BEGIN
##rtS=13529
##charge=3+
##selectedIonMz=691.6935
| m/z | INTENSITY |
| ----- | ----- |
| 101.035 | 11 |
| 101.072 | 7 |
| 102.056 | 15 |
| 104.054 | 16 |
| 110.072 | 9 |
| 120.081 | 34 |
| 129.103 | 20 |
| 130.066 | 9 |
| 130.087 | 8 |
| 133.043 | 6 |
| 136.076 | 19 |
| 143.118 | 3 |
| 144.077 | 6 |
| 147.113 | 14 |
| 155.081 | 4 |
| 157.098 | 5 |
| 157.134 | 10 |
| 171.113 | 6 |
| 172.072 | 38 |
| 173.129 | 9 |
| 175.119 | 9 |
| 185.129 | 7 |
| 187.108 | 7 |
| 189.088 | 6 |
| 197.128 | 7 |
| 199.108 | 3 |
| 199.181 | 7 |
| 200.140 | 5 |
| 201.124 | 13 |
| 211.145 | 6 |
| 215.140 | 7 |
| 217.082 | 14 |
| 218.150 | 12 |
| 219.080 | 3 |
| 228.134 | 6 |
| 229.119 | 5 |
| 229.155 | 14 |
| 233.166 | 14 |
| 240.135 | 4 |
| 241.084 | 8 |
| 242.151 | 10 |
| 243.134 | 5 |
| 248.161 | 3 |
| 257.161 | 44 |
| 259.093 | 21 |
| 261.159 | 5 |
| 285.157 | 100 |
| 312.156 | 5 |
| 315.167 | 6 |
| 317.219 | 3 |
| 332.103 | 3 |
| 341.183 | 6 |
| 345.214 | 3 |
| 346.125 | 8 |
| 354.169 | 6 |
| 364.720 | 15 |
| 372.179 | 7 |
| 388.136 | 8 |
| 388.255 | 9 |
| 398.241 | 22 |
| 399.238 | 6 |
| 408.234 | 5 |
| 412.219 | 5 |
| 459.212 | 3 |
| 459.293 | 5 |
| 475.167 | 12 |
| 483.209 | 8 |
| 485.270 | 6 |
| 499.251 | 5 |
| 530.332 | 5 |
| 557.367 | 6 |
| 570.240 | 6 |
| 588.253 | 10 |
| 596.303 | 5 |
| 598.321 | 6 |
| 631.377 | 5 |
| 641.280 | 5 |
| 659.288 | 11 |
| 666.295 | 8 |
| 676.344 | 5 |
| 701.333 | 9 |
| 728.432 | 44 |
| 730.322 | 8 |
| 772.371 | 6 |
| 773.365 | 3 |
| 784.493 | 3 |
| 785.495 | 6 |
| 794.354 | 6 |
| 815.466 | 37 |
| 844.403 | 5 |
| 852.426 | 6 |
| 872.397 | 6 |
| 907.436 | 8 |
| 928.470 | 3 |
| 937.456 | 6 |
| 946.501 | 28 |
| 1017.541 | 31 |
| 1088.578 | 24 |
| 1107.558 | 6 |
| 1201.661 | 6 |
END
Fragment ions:
101.04,b1
102.06,E immonium
104.05,M immonium
129.10,y1-H2O
130.09,y1-NH3
143.12,internal AV-CO
144.08,a2
147.11,y1
157.13,internal AI-CO
171.11,internal AV
172.07,b2
185.13,internal AI
189.09,internal SE-CO
199.11,internal PT
200.14,y2-H2O
201.12,y2-NH3
215.14,internal EL-CO
217.08,internal SE
218.15,y2
219.08,internal MS
241.08,internal EE-H2O
242.15,internal AAV
243.13,internal EL
257.16,a3
259.09,internal EE
285.16,b3
315.17,internal TAAA
317.22,y3
341.18,internal PTAA
346.13,internal SEE
354.17,internal EEL-H2O
364.72,y8 2+
372.18,internal EEL
388.14,internal EEE
388.26,y4
398.24,b4
408.23,y9 2+
412.22,internal PTAAA
459.21,internal LSEE
459.29,y5
475.17,internal SEEE
485.27,b5
530.33,y6
596.30,b6-H2O
631.38,y7
728.43,y8
815.47,y9
844.40,a8
872.40,b8
946.50,y10
1017.54,y11
1088.58,y12
1201.66,y13
Candidate: [Carbamyl]-GAILSEEELAAMSPTAAAVAK (secure)
PTMs: carbamylation on the N-terminus
Calculated mass: 2072.0460 Da
Mass error: +6.1 ppm
Protein's organism: Homo sapiens

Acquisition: In terms of species, the sample is from Homo sapiens. Conditions of this sample: material: cell line; strain: IGROV1. Proteolysis: trypsin. Fragmentation method: HCD.